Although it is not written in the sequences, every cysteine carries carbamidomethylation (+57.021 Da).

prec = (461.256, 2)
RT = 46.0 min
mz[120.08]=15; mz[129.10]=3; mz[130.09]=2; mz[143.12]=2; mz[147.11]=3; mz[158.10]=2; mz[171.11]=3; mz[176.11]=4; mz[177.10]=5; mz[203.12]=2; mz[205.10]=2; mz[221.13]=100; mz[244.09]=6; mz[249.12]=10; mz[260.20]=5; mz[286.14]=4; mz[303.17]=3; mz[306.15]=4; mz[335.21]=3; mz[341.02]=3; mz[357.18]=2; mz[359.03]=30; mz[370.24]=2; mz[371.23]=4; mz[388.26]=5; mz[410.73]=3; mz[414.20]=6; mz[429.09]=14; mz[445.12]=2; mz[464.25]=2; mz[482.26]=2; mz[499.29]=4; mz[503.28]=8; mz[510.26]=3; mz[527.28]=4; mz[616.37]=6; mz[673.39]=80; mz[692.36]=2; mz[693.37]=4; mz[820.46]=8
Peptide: TFGLDQIK [uncertain]; TFGLDQLK [uncertain]
Mass alone cannot separate the I and L versions.
Identified fragments (best match):
m/z 120.08: imm. F
m/z 129.10: y1-H2O
m/z 130.09: y1-NH3
m/z 143.12: int. GL-CO
m/z 147.11: y1
m/z 171.11: int. GL
m/z 177.10: int. FG-CO
m/z 205.10: int. FG
m/z 221.13: a2
m/z 244.09: int. DQ
m/z 249.12: b2
m/z 260.20: y2
m/z 286.14: int. GLD
m/z 306.15: b3
m/z 357.18: int. LDQ
m/z 370.24: y3-H2O
m/z 371.23: y3-NH3
m/z 388.26: y3
m/z 410.73: y7 2+
m/z 414.20: int. GLDQ
m/z 503.28: y4
m/z 616.37: y5
m/z 673.39: y6
m/z 820.46: y7

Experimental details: Organism: Homo sapiens. Fragmented by HCD.